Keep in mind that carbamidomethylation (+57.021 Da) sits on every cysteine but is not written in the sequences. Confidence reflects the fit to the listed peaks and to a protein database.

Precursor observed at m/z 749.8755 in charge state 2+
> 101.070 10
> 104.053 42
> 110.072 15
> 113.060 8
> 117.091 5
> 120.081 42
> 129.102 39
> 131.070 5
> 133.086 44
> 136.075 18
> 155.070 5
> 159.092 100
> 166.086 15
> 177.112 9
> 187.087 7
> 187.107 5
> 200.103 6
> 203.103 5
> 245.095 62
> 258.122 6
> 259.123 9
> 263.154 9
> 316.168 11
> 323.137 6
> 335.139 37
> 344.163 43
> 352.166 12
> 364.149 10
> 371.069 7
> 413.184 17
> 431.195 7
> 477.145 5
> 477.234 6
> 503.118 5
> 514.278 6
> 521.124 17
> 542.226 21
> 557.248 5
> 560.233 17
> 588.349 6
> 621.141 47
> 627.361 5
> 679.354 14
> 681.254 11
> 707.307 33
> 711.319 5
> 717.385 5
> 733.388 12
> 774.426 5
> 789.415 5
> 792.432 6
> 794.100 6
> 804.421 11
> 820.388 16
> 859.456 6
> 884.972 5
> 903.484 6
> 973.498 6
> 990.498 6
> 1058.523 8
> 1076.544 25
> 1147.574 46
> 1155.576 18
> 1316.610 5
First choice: [Acetyl]-AMVSEFLKQAWF - 99%
PTMs: acetylation on the N-terminus | Elemental formula: C72H103N15O18S | Monoisotopic mass: 1497.7326 Da | Mass error: +2.5 ppm | Explained intensity: 60% | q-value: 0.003 | Source protein: Annexin A1 (ANXA1, P04083) | Neutral mass: 1497.736 Da
Assignments:
  101.070 imm Q
  104.053 imm M
  120.081 imm F
  159.092 imm W
  166.086 y(1)
  187.107 int. VS
  200.103 int. QA
  245.095 b(2)
  258.122 int. AW
  316.168 a(3)
  344.163 b(3)
  352.166 y(2)
  364.149 int. SEF
  413.184 b(4)-H2O
  431.195 b(4)
  477.234 int. SEFL
  514.278 int. KQAW
  542.226 b(5)-H2O
  560.233 b(5)
  679.354 y(5)
  707.307 b(6)
  792.432 y(6)
  820.388 b(7)
  1058.523 b(9)-H2O
  1076.544 b(9)
  1147.574 b(10)
  1155.576 y(9)
  1316.610 b(11)-NH3

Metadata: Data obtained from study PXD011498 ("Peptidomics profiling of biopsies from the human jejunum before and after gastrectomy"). Organism of origin: Homo sapiens. Sample conditions: material: jejunum biopsy tissue; extract: peptides, guanidine HCl homogenate, acetonitrile precipitation, HLB solid phase extraction, reduced and alkylated. Digestion: none; peptides measured without protease treatment. Which instrument? Q Exactive.